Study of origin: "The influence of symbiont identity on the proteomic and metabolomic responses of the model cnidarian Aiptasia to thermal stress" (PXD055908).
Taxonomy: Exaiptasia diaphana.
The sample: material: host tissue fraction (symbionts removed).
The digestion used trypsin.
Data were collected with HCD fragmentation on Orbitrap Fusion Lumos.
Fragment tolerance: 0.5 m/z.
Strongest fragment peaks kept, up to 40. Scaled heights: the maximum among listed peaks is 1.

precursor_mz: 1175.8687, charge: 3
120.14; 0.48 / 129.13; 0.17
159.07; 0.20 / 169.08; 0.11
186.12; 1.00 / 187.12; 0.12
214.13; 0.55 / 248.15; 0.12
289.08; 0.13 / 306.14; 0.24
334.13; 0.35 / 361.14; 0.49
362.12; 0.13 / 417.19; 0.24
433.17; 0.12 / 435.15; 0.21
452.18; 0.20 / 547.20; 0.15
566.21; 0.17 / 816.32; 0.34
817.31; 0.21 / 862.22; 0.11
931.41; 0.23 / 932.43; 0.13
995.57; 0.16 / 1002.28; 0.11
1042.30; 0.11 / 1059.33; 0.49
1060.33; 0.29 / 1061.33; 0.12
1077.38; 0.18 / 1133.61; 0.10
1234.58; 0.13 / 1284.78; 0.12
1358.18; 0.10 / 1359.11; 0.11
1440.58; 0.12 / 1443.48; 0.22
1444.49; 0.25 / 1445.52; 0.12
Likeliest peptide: NVFE(cam)TYFTSNIYEEC(cam)KPSSIGADSYNGFTK (confidence 90%)
Mods: carbamidomethylation on E4 and carbamidomethylation on C15; Chemical formula: C157H225N37O54S; Calculated mass: 3524.5718 Da; Precursor mass error: +3.5 ppm; Bond coverage: 14 of 29; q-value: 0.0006; Measured neutral mass: 3524.584 Da
Fragment annotation: 248.15 y2+; 452.18 y4+; 566.21 y5+; 816.32 y7+; 1002.28 y9+; 1443.48 y14+; 995.57 y18++; 1077.38 y19++; 1133.61 y20++; 1284.78 y23++; 1358.18 y24++; 214.13 b2+; 361.14 b3+; 547.20 b4+; 129.13 y1-H2O+; 435.15 y4-NH3+; 186.12 a2+; 931.41 y8+ or y17++; 1059.33 y10+ or b8+; 120.14 immonium F; 362.12 b3+ iso1; 817.31 y7+ iso1